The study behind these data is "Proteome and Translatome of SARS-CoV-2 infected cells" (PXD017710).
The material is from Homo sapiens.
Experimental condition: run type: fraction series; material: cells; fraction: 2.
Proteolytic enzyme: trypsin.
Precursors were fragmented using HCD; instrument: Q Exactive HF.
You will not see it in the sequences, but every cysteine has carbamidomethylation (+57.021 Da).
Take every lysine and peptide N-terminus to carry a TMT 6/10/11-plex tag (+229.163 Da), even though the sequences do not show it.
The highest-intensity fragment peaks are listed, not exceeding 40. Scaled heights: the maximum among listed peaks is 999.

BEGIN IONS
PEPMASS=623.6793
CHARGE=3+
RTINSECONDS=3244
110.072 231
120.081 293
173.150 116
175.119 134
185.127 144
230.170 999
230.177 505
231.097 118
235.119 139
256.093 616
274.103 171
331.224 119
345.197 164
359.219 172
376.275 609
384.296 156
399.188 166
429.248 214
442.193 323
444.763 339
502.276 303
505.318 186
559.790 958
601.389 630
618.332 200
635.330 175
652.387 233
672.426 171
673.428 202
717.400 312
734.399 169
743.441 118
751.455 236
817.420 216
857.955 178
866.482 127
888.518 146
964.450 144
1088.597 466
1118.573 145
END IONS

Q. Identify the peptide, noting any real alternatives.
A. DKADDDVFEK
P(correct): 0.99
Could also be: none found

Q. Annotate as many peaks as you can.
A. 120.081 = imm(F), 230.170 = cleaved tag, 345.197 = b1, 376.275 = y1, 444.763 = b4^2+, 502.276 = b5^2+, 505.318 = y2, 559.790 = b6^2+, 652.387 = y3, 751.455 = y4, 866.482 = y5, 888.518 = b4, 1118.573 = b6

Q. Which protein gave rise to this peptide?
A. Eukaryotic translation initiation factor 4 gamma 3 (EIF4G3, O43432), residues 848 to 857.

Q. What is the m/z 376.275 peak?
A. The peak at m/z 376.275 is y1: the last residue (K), charge 1+.

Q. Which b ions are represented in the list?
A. b1, b4, b5 and b6.

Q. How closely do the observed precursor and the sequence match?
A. The error is +1.3 ppm relative to the theoretical m/z of 623.6785.